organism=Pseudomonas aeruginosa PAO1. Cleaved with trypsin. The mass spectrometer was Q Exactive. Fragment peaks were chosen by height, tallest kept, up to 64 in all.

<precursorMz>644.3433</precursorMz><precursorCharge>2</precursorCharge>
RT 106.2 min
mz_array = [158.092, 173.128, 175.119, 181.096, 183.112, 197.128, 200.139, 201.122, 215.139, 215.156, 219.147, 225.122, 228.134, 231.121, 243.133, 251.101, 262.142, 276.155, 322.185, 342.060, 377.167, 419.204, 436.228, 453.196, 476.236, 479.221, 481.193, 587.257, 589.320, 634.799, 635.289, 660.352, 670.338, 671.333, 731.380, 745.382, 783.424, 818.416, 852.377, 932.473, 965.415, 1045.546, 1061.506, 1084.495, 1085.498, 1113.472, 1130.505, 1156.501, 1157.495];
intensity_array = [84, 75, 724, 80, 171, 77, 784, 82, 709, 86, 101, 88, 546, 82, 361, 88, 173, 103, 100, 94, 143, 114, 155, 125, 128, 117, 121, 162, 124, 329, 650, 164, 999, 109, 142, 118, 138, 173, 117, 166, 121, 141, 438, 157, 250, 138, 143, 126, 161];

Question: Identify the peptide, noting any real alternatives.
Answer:
  ELLNSAALVDDK (near certain, 99%)

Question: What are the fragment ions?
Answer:
mz,ion
215.14,a2
243.13,b2
818.42,y8
262.14,y2
932.47,y9
660.35,y6
377.17,y3
731.38,y7
1045.55,y10
476.24,y4
589.32,y5
225.12,b2-H2O